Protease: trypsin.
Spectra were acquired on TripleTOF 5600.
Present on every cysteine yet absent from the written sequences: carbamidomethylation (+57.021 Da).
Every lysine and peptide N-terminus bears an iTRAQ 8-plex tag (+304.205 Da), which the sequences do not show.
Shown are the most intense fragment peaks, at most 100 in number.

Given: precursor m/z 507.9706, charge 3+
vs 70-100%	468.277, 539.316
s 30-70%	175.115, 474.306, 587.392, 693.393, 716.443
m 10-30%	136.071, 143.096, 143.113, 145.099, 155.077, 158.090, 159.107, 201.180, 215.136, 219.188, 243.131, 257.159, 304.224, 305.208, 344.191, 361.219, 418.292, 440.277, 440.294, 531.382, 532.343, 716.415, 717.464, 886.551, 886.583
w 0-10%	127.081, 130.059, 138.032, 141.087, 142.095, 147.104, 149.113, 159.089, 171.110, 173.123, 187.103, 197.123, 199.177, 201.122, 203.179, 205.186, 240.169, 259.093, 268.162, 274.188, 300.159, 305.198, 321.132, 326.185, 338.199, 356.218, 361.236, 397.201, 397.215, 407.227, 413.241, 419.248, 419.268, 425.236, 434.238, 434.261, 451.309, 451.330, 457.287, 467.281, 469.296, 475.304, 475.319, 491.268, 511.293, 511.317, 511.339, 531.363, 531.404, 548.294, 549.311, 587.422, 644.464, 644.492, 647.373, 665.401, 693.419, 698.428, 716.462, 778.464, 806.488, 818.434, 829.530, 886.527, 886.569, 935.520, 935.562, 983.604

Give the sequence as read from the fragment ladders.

With a charge of 3+, the precursor at m/z 507.9706 amounts to 1520.890 Da as a neutral molecule.

Stepping through the y ions from the C-terminus, beginning from water plus a proton (19.018):
y2 274.188: +255.170 = maybe R + V; order not shown
y3 361.219: +87.031 = S
y4 474.306: +113.087 = L/I
y5 587.392: +113.086 = L/I
y6 716.443: +129.051 = E
y7 829.530: +113.087 = L/I
y9 983.604: +154.074 = maybe G + P; order not shown
Subtract the last y ion from the whole peptide (MH+): 538.29 = maybe A + Y, or F + S, after taking off the terminal +304.21; order not shown

b-ion series, N-terminus onward, starting at 1.007 (a proton):
b1 468.277: +467.270 = Y with the terminal +304.21
b2 539.316: +71.039 = A
b4 693.393: +154.077 = maybe G + P; order not shown
b5 806.488: +113.095 = L/I
b6 935.520: +129.032 = E

From these steps alone: YA<154.077>LELLS<255.170>. L is written for L/I.

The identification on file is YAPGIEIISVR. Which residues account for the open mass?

154.077 = PG (calculated 154.074)
255.170 = VR (calculated 255.170)
The peptide's calculated mass is 1520.887 Da.

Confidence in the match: confident, 99%
Fragment ions: 468.28 -> b1 | 539.32 -> b2 | 474.31 -> y4 | 716.44 -> y6 | 693.39 -> b4 | 587.39 -> y5 | 361.22 -> y3 | 440.28 -> a1 | 257.16 -> y2-NH3 | 158.09 -> y1-NH3 | 344.19 -> y3-NH3 | 829.53 -> y7 | 698.43 -> y6-H2O | 300.16 -> internal GIE | 511.32 -> a2 | 983.60 -> y9 | 274.19 -> y2 | 935.52 -> b6 | 886.53 -> y8 | 413.24 -> internal GIEI | 806.49 -> b5 | 457.29 -> y4-NH3 | 356.22 -> internal IEI | 665.40 -> a4